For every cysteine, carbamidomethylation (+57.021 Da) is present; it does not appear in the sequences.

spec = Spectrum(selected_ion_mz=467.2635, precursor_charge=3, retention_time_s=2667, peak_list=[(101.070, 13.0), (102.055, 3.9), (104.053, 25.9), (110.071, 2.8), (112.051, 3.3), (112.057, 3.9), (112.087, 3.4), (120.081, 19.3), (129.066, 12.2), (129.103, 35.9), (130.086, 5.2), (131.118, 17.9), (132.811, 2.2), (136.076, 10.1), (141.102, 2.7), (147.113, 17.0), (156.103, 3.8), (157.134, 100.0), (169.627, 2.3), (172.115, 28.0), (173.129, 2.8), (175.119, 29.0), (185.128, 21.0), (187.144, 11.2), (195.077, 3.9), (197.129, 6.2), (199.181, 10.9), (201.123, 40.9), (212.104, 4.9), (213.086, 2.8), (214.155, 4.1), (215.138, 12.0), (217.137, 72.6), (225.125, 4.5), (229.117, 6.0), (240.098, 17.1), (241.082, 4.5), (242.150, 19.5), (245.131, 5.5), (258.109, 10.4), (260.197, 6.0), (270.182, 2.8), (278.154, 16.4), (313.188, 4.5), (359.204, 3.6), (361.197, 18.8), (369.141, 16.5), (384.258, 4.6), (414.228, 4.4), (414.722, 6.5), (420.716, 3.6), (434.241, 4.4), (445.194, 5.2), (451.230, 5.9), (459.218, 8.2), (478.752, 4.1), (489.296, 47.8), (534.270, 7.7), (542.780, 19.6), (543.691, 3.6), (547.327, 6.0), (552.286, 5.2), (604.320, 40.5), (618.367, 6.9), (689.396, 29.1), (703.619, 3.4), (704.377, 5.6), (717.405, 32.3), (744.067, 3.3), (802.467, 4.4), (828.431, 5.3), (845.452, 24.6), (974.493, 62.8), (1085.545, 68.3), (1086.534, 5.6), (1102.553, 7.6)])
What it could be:
  ALIQEQLDKWR - 0.99
Formula: C63H102N18O18
Theoretical neutral mass: 1398.7619 Da
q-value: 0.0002
Protein: Acyltransferase (TPE_1689, S6A478)
Location: 237-247
Residues whose order the peaks leave open: A1-L2
Peak assignments:
mz,ion
101.070,imm. Q
102.055,imm. E
112.087,imm. R-NH3
157.134,a2+
175.119,y1+
185.128,b2+
201.123,int. LD-CO
214.155,int. IQ-CO
229.117,int. LD
240.098,int. QE-H2O
242.150,int. IQ
258.109,int. QE
359.204,y5++
361.197,y2+
414.228,y6-H2O++
414.722,y6-NH3++
478.752,y7-H2O++
489.296,y3+
542.780,y8-H2O++
604.320,y4+
717.405,y5+
828.431,y6-NH3+
845.452,y6+
974.493,y7+
1085.545,y8-NH3+
1102.553,y8+
Likely co-fragmented peptide: MIAALGVMK (2+, m/z 467.27): y1+ 147.113, b2+ 245.131, y2+ 278.154, y4+ 434.241, y5+ 547.327, y6+ 618.367, y7+ 689.396

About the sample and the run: The sample: organism: Treponema pedis; material: cell pellet. The protease here was trypsin. The spectra were recorded on Q Exactive.